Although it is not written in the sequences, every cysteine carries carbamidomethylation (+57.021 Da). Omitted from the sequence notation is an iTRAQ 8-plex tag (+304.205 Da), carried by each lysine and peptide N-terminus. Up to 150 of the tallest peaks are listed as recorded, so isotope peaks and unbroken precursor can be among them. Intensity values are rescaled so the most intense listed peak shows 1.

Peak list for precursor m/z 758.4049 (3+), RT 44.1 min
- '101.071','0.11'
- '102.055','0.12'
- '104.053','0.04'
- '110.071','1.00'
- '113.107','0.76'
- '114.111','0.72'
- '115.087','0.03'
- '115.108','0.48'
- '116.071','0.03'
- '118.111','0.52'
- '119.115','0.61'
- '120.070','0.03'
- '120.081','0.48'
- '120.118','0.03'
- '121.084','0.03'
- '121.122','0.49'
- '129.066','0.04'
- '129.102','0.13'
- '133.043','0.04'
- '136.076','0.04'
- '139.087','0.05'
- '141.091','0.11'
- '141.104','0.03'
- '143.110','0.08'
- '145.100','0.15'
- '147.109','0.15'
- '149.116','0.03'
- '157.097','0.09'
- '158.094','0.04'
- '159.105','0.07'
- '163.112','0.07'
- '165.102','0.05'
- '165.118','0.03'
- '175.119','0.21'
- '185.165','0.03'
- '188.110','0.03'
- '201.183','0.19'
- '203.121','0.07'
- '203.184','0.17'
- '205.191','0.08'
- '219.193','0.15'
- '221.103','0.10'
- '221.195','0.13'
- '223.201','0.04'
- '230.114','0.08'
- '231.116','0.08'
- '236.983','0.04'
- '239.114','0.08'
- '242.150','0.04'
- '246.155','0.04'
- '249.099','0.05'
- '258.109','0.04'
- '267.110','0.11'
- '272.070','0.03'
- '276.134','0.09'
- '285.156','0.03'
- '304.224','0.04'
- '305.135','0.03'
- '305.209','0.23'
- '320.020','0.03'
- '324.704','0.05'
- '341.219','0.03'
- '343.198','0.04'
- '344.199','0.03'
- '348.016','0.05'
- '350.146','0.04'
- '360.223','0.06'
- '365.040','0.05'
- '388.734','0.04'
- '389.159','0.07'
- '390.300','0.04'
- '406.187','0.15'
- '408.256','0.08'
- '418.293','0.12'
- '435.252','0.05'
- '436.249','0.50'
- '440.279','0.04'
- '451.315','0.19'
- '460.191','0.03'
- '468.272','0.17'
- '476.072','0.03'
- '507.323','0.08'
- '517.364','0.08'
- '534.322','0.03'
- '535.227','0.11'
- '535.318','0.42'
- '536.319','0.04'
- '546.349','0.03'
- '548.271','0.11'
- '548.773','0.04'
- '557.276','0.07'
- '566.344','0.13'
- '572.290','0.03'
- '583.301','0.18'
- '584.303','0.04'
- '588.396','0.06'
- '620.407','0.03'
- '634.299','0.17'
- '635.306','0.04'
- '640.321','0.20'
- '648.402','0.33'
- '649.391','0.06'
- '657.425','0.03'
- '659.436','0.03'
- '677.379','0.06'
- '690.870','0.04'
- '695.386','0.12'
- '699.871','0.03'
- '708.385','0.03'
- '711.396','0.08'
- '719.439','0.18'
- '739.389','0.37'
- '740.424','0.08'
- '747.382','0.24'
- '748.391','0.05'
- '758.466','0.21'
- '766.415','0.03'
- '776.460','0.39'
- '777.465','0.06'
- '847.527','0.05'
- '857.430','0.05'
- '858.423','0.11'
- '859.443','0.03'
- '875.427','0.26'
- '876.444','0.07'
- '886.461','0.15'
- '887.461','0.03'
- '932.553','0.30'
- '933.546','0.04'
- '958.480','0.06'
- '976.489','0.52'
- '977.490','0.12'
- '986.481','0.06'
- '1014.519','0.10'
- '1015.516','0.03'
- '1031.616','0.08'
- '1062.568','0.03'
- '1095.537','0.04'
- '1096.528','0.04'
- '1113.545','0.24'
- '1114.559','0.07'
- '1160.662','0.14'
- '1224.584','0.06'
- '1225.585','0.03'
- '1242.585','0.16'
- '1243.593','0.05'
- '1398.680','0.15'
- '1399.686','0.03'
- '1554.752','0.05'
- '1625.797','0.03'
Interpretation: MVLAGVGVEHTQLVECAR
P(correct): 0.99
Calculated mass: 2272.1975 Da | Mass error: -2.0 ppm | Explained intensity: 66% | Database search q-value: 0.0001 | Observed mass: 2272.193 Da | Residues the ladder does not order: none
Ions assigned: y1 at 175.12, y2 at 246.16, y3 at 406.19, y4 at 535.23, y5 at 634.30, y6 at 747.38, y7 at 875.43, y8 at 976.49, y9 at 1113.55, y9++ at 557.28, y10 at 1242.59, y12 at 1398.68, y14 at 1554.75, y15 at 1625.80, b1 at 436.25, b2 at 535.32, b3 at 648.40, b4 at 719.44, b5 at 776.46, b7 at 932.55, b8 at 1031.62, b9 at 1160.66, b16++ at 1014.52, y1-NH3 at 158.09, y3-NH3 at 389.16, y7-H2O at 857.43, y7-NH3 at 858.42, y8-H2O at 958.48, y9-H2O at 1095.54, y9-H2O++ at 548.27, y10-H2O at 1224.58, b11-H2O++ at 690.87, a1 at 408.26, a2 at 507.32, a3 at 620.41, internal AG at 129.07, internal GV-CO at 129.10, internal GV at 157.10, internal HT-H2O at 221.10, internal TQ at 230.11, internal HT at 239.11, internal QL at 242.15, internal EH-H2O at 249.10, internal EH at 267.11, internal AGVG at 285.16, internal QLV at 341.22, internal TQL at 343.20, Imm-Q at 101.07, Imm-E at 102.06, Imm-M at 104.05, Imm-H at 110.07, Imm-C(cam) at 133.04, cleaved tag at 305.21, tag reporter at 113.11, tag reporter at 114.11, tag reporter at 115.11, tag reporter at 118.11, tag reporter at 119.12, tag reporter at 120.12, tag reporter at 121.12, b2 M+1 at 536.32, y9-H2O++ M+1 at 548.77, y5 M+1 at 635.31, y6 M+1 at 748.39, b5 M+1 at 777.47, y8 M+1 at 977.49, y10-H2O M+1 at 1225.59, y10 M+1 at 1243.59, y12 M+1 at 1399.69

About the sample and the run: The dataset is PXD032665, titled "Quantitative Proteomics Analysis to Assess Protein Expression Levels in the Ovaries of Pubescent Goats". Taxon: Capra hircus. The sample: strain: Anhui white goat; material: ovary; itraq mix: prepubertal and pubertal ovaries. Digestion enzyme: trypsin. The instrument used was Q Exactive HF.